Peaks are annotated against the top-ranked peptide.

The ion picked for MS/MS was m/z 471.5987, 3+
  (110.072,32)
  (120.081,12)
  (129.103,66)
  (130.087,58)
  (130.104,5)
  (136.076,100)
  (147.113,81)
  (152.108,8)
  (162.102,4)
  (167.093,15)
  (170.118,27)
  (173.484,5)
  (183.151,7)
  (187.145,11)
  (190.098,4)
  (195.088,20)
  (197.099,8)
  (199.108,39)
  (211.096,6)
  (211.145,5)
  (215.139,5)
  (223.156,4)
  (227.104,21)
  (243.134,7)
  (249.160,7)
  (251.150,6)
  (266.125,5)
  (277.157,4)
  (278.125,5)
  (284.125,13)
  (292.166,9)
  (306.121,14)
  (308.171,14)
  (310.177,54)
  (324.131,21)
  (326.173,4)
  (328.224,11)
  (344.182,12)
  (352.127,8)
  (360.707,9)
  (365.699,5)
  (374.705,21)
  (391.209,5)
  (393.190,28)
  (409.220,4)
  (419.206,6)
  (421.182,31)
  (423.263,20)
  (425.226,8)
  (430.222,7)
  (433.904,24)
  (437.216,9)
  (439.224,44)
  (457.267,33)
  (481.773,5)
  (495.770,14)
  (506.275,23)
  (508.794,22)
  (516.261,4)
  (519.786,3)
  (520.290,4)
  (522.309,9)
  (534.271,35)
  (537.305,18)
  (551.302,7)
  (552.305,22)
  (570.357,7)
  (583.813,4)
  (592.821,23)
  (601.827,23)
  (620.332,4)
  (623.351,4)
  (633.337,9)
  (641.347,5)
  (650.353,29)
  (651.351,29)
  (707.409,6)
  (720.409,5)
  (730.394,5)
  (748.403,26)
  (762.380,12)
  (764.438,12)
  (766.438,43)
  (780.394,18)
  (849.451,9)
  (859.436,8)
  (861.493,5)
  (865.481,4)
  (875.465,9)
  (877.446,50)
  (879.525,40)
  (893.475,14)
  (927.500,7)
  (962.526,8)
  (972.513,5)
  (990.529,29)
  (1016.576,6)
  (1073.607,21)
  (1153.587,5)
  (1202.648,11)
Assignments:
- H immonium, 110.07
- y1-H2O, 129.10
- y1-NH3, 130.09
- Y immonium, 136.08
- y1, 147.11
- GH-CO internal, 167.09
- a2, 183.15
- GH internal, 195.09
- PE-CO internal, 199.11
- b2, 211.15
- EL-CO internal, 215.14
- HL-CO internal, 223.16
- PE internal, 227.10
- EL internal, 243.13
- LY-CO internal, 249.16
- HL internal, 251.15
- LY internal, 277.16
- PEG internal, 284.13
- y2-H2O, 292.17
- EGH-H2O internal, 306.12
- GHL internal, 308.17
- y2, 310.18
- EGH internal, 324.13
- K[+86.0368]E-H2O internal, 326.17
- LK[+86.0368] internal, 328.22
- K[+86.0368]E internal, 344.18
- PEGH internal, 421.18
- y3, 423.26
- y10+++, 433.90
- EGHL internal, 437.22
- LK[+86.0368]E internal, 457.27
- b8++, 495.77
- a5, 506.28
- y7++, 508.79
- b5-H2O, 516.26
- GHLK[+86.0368] internal, 522.31
- b5, 534.27
- y8++, 537.31
- y4, 552.31
- y9-H2O++, 592.82
- y9++, 601.83
- K[+86.0368]ELY internal, 620.33
- y10-H2O++, 641.35
- y10++, 650.35
- PEGHLK[+86.0368] internal, 748.40
- y5, 766.44
- b7, 861.49
- y6, 879.53
- b8-H2O, 972.51
- b8, 990.53
- y7, 1016.58
- y8, 1073.61
- y9, 1202.65
Top candidate: LPEGHLK[+86.0368]ELYK 90%
PTMs: hydroxyisobutyrylation on K7; Theoretical neutral mass: 1411.7711 Da; Backbone bonds with an ion: 10 of 10; Protein's organism: Mus musculus; Precursor neutral mass: 1411.774 Da

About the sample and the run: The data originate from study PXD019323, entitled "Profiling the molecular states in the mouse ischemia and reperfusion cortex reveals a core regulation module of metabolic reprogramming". organism=Mus musculus. Proteolytic enzyme: trypsin. Measured on Q Exactive Plus (HCD).